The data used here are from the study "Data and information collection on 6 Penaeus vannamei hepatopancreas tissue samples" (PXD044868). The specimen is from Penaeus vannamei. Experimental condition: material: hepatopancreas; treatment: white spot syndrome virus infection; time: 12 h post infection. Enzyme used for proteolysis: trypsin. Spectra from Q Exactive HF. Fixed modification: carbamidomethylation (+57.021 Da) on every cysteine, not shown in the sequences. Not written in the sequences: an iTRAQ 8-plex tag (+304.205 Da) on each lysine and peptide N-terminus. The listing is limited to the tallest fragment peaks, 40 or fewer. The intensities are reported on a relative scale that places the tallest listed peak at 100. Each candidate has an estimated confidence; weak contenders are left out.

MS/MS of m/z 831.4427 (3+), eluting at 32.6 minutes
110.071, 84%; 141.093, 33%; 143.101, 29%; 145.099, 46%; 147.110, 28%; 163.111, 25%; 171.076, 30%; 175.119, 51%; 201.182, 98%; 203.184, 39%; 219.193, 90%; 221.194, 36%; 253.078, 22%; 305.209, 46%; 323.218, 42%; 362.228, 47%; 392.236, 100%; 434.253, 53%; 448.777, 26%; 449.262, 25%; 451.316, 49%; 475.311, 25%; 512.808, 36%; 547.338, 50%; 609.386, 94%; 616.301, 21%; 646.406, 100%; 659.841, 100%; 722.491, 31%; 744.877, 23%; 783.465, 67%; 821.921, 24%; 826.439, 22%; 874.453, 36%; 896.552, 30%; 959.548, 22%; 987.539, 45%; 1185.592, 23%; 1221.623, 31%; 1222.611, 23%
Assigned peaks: 451.316 (y1+ +K), 609.386 (y3+ +GT), 434.253 (b1+ +E), 547.338 (b2+ +I), 646.406 (b3+ +V), 783.465 (b4+ +H), 392.236 (b4++), 896.552 (b5+ +I), 448.777 (b5++), 512.808 (b6++ +Q), 110.071 (immonium H)
Suggested sequence: EIVHIQTGQCGN(deam)QIGTK
Estimated probability: 70%
Runners-up: EIVHIQTGQ(deam)CGNQIGTK (prob. 15%); EIVHIQTGQCGNQIGTK selected as M+1 (prob. 5%)
Measured neutral mass: 2491.306 Da